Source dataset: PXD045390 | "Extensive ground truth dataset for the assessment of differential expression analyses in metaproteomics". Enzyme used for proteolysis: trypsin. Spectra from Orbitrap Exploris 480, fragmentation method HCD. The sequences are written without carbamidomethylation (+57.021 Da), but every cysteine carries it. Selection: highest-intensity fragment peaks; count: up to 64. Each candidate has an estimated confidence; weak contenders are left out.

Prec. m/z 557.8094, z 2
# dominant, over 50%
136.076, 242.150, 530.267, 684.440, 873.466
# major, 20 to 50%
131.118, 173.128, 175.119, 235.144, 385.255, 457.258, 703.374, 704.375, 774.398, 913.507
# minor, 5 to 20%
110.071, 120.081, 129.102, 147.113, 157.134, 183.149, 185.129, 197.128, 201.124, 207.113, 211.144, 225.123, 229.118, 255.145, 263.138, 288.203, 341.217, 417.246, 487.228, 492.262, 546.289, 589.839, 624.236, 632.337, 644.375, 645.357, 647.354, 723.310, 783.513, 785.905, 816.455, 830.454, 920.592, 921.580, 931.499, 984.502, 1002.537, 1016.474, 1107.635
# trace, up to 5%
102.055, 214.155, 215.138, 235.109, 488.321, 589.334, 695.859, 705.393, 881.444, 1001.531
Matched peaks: 102.055 E immonium; 175.119 y1; 214.155 a2; 225.123 b2-NH3; 242.150 b2; 288.203 y2; 341.217 b3; 417.246 y3; 492.262 y8-H2O++; 546.289 y4; 645.357 y5; 774.398 y6; 873.466 y7; 984.502 y8-NH3; 1001.531 y8
Best match: LQVEVEELR
Assignment confidence: very high, 99%
Also possible: n/a
Modified residues: none | Formula: C48H83N13O17 | Mass error: +1.1 ppm | Intensity explained: 31% | Backbone bonds with an ion: 8 of 8 | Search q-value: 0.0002 | Observed mass: 1113.604 Da | Residues whose order the peaks leave open: none
Apparently also in the isolation window: IATWNINGVK (2+, m/z 558.31): 147.113 y1; 185.129 b2; 644.375 y6; 830.454 y7; 931.499 y8; 1002.537 y9